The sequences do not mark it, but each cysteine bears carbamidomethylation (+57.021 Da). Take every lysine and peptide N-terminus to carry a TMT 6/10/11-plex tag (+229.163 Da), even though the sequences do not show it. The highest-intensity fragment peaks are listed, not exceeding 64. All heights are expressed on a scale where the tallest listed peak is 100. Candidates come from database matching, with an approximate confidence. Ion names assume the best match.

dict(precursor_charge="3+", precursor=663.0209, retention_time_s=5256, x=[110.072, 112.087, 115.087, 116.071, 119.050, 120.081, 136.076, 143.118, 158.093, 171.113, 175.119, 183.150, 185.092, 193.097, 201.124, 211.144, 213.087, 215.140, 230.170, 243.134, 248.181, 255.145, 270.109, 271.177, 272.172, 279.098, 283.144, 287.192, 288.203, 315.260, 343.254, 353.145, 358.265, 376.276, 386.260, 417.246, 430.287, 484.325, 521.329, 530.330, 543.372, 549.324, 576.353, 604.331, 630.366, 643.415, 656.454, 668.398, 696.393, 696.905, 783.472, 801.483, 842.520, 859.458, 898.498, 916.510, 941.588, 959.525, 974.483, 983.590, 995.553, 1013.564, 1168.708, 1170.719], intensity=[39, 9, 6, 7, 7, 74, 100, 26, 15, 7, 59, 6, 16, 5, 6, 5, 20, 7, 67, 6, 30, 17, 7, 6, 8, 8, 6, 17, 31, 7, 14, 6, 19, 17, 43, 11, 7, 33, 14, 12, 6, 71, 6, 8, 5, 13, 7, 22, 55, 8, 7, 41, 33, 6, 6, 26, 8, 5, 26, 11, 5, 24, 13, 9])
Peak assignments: [(136.076, "imm Y"), (120.081, "imm F"), (549.324, "b3"), (230.170, "intact tag"), (175.119, "y1"), (696.393, "b4"), (386.260, "b2"), (801.483, "y7"), (288.203, "y2"), (916.510, "y8"), (974.483, "b6"), (1013.564, "y9"), (668.398, "a4"), (213.087, "internal-DP"), (358.265, "a2"), (287.192, "b1"), (185.092, "internal-DP-CO"), (158.093, "y1-NH3"), (521.329, "a3"), (643.415, "y5"), (530.330, "y4"), (417.246, "y3"), (112.087, "imm R-NH3"), (279.098, "internal-YD"), (270.109, "internal-PDG"), (783.472, "y7-H2O"), (215.140, "internal-TL"), (859.458, "b5"), (271.177, "y2-NH3"), (898.498, "y8-H2O"), (243.134, "internal-LE"), (995.553, "y9-H2O")]
First choice: GVYFYDPDGTLLEIR (prob. 0.99)
Calculated monoisotopic mass: 1986.0301 Da | Precursor error: +5.4 ppm | Cleavages seen: 13 of 14 | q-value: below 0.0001 | Order not shown by the fragments: G9-T10

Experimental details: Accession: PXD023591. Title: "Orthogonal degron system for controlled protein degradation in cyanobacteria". This sample is of Synechococcus elongatus PCC 7942 = FACHB-805 origin. Sample conditions: strain: PCC 7942; method: TMT labelling, nanoLC-MS/MS Q Exactive HF-X, HCD DDA; mixed conditions: uninduced, 2 h induced, 4 h induced degron system (3 replicates each). The digest was prepared with trypsin.